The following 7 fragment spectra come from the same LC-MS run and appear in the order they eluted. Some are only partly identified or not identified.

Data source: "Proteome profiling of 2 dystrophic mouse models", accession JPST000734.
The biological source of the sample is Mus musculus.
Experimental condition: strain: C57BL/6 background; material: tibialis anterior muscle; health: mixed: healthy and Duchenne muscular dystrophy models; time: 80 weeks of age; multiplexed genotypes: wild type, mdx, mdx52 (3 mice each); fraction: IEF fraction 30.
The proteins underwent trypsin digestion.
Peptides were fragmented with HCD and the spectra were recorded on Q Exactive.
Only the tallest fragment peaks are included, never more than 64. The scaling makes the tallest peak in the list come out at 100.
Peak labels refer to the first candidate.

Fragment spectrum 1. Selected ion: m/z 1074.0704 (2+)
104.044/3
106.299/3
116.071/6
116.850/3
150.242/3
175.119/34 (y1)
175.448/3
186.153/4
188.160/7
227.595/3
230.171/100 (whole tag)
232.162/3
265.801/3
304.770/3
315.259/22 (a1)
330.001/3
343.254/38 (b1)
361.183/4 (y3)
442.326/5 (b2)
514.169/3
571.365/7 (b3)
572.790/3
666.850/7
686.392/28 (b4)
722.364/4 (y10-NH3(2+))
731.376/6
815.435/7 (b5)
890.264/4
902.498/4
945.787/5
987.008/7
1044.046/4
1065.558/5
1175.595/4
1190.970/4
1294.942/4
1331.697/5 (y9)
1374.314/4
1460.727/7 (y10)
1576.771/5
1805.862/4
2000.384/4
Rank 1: [TMT6plex]-IVEDEPNK[TMT6plex]IC[Carbamidomethyl]EADR via the M+1 peak
Assignment confidence: 99%
Theoretical neutral mass: 2145.1142 Da; Matched intensity: 68%; Bonds covered: 7 of 13

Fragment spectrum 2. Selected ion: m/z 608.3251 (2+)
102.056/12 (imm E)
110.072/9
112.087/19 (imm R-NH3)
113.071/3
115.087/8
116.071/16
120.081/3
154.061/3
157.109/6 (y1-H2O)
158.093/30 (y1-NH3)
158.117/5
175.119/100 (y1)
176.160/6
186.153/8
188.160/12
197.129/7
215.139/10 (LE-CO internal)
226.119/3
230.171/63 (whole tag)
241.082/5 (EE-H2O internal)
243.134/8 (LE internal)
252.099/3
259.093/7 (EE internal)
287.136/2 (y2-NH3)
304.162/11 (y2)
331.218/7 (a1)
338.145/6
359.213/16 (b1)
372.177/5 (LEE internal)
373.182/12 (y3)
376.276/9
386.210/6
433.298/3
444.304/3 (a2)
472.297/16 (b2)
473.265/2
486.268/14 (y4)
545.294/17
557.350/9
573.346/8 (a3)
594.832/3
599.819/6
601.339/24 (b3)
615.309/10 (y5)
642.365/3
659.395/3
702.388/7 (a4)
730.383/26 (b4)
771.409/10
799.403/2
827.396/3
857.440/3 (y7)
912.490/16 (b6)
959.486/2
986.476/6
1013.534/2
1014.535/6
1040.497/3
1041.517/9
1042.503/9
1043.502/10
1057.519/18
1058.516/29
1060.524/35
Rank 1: [TMT6plex]-ELEEIS[Dehydrated]ER
Assignment confidence: 45%
Runners-up: [TMT6plex]-ELEELS[Dehydrated]ER (confidence 45%)

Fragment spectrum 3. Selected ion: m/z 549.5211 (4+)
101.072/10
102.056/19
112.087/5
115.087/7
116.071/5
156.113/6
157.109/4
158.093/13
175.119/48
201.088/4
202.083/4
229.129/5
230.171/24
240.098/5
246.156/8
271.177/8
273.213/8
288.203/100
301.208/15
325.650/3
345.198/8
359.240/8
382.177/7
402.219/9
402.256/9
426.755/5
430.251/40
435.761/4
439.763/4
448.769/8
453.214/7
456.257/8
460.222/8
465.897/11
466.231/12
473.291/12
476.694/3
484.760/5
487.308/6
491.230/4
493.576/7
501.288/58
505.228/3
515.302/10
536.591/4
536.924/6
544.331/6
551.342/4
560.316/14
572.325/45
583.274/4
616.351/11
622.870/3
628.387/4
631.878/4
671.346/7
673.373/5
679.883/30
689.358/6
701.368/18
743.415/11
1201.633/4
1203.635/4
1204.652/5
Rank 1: no peptide assigned

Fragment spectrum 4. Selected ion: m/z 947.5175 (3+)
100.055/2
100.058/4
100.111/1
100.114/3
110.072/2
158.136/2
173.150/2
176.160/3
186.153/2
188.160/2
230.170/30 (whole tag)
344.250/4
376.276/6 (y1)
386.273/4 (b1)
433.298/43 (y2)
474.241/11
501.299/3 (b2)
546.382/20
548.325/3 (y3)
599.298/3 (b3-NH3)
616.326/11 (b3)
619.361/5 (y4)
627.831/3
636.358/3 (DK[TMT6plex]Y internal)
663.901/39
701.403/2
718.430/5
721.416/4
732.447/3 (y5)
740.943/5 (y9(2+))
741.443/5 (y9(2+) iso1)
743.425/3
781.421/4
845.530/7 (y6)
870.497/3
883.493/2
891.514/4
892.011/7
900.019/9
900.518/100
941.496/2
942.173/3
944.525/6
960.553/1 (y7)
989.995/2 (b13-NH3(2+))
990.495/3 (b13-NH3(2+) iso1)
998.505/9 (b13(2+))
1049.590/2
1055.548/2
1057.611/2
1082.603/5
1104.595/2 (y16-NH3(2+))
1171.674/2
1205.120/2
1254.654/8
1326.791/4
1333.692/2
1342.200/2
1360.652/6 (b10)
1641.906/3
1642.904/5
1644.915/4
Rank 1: [TMT6plex]-RDDQTLE[Methyl]SGDK[TMT6plex]YDIIADGK[TMT6plex]
Assignment confidence: 75%
Runners-up: [TMT6plex]-RDDQTLESGD[Methyl]K[TMT6plex]YDIIADGK[TMT6plex] (confidence 10%)

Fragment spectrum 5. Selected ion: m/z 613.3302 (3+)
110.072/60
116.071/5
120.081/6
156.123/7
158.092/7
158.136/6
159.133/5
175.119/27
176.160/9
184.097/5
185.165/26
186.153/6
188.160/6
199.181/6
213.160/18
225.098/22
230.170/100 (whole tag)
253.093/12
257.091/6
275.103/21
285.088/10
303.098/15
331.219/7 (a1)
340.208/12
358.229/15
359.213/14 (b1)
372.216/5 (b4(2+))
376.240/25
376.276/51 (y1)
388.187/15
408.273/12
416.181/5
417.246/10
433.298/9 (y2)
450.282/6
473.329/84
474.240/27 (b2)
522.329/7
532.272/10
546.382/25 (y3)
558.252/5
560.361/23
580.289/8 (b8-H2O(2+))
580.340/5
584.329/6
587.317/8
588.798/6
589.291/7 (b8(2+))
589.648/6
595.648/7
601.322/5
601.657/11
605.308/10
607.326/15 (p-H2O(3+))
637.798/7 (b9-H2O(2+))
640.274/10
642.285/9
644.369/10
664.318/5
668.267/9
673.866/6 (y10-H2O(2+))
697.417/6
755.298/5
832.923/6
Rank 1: [TMT6plex]-EDLRLPEGDLGK[TMT6plex] plus a calcium ion in place of two protons (+37.947 Da), site not determined
Assignment confidence: 90%

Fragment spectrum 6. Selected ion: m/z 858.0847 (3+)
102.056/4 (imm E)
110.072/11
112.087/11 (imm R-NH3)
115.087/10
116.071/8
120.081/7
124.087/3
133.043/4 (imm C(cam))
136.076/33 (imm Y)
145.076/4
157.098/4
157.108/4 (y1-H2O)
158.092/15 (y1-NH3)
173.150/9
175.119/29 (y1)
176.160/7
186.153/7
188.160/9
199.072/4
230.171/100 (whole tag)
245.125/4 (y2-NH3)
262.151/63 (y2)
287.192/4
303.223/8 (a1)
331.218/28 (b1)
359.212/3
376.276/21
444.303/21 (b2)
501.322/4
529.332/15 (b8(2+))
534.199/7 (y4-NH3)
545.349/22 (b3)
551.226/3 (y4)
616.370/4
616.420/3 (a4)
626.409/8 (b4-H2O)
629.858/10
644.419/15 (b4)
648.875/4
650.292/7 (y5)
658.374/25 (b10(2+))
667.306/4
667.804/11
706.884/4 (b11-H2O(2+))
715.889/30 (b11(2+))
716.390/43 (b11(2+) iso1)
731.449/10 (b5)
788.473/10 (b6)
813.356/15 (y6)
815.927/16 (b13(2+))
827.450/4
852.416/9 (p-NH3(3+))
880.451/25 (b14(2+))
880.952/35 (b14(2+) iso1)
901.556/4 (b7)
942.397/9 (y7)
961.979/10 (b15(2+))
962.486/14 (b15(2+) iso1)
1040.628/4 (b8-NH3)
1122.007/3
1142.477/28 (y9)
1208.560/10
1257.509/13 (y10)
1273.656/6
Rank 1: [TMT6plex]-TLTVSGLRE[Methyl]DDAEEYVC[Carbamidomethyl]ESR
Assignment confidence: 70%
Runners-up: [TMT6plex]-TLTVSGLRED[Methyl]DAEEYVC[Carbamidomethyl]ESR (confidence 20%)

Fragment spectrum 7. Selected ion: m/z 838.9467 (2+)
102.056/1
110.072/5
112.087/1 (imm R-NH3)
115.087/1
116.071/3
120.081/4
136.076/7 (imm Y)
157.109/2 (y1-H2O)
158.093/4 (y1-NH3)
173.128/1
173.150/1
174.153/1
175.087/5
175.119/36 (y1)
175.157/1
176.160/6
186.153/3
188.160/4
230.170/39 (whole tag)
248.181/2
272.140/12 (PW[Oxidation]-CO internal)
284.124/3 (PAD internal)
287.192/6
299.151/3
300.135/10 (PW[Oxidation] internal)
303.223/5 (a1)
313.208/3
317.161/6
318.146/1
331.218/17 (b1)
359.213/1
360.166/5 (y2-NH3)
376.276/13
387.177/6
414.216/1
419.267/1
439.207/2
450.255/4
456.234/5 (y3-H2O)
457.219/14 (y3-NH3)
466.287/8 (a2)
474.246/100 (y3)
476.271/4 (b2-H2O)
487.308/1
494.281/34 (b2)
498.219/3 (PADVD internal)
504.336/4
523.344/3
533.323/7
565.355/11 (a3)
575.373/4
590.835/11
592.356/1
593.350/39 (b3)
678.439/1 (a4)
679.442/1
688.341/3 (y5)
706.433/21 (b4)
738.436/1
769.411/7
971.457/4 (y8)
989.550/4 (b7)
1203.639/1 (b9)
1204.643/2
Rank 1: [TMT6plex]-TYVLPADVDPW[Oxidation]R
Assignment confidence: 70%